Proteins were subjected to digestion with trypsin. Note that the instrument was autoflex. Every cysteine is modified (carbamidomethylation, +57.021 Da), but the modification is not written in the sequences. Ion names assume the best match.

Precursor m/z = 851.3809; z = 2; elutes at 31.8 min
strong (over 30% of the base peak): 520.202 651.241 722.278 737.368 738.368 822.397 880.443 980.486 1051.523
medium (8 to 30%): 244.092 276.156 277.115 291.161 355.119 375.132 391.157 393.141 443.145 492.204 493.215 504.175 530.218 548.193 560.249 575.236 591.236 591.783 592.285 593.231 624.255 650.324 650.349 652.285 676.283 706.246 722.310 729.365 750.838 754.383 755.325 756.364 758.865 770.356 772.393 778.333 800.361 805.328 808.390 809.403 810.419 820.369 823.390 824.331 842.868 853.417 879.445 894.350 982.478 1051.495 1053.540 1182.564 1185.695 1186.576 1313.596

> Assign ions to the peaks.
276.156 y2, 650.324 y6, 737.368 y7, 808.390 y8, 879.445 y9, 980.486 y10, 1051.523 y11, 1182.564 y12, 591.783 y12(2+), 277.115 b2, 391.157 b3, 520.202 b4, 651.241 b5, 722.278 b6, 894.350 b8, 805.328 b7-H2O, 492.204 a4, 842.868 p-NH3(2+), 244.092 int. EN, 375.132 int. NEM, 504.175 int. ENEM

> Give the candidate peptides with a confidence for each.
* FENEMATAASSSSLEK [firm]

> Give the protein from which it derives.
Actin, alpha skeletal muscle (ACTA1, P68133), residues 225 to 240 (other genes whose proteins hold it: 3).

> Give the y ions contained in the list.
y2, y6, y7, y8, y9, y10, y11 and y12.

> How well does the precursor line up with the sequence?
The error is -5.3 ppm, given a calculated m/z of 851.3854.